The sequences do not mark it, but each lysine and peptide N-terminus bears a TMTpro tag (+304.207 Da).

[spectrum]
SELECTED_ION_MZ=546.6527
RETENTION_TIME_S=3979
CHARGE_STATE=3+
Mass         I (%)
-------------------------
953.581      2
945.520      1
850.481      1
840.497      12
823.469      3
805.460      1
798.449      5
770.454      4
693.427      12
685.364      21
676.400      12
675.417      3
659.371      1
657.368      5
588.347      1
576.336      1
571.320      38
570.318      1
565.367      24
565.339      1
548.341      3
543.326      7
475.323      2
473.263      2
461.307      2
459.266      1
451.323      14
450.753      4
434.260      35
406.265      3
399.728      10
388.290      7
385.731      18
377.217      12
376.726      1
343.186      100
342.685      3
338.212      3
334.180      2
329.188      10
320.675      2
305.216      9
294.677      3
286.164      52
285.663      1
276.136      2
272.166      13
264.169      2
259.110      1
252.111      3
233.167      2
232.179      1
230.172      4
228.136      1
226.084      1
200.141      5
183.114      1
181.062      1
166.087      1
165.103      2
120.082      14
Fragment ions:
  120.082 imm. F
  200.141 int(NI-CO)
  228.136 int(NI)
  252.111 int(HN)
  276.136 int(FQ)
  286.164 b2++
  305.216 cleaved tag
  334.180 b3-H2O++
  343.186 b3++
  399.728 b4++
  406.265 a1
  434.260 b1
  451.323 y1
  473.263 b5++
  543.326 a2
  548.341 y2-NH3
  565.367 y2
  571.320 b2
  657.368 a3
  675.417 y3-H2O
  676.400 y3-NH3
  685.364 b3
  693.427 y3
  770.454 a4
  798.449 b4
  823.469 y4-NH3
  840.497 y4
  945.520 b5
  953.581 y5
Suggested sequence: EHNIFQNK [high]
Theoretical neutral mass: 1636.9182 Da; Mass error: +11.0 ppm; Matched intensity: 79%; Cleavages seen: 7 of 7; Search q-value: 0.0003; From protein: Kinectin (Ktn1, Q61595); Organism: Mus musculus; Observed mass: 1636.936 Da

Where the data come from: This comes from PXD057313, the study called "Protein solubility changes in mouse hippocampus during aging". Taxonomy: Mus musculus. The proteins underwent trypsin digestion. Spectra were acquired by HCD fragmentation; the instrument was Orbitrap Exploris 480.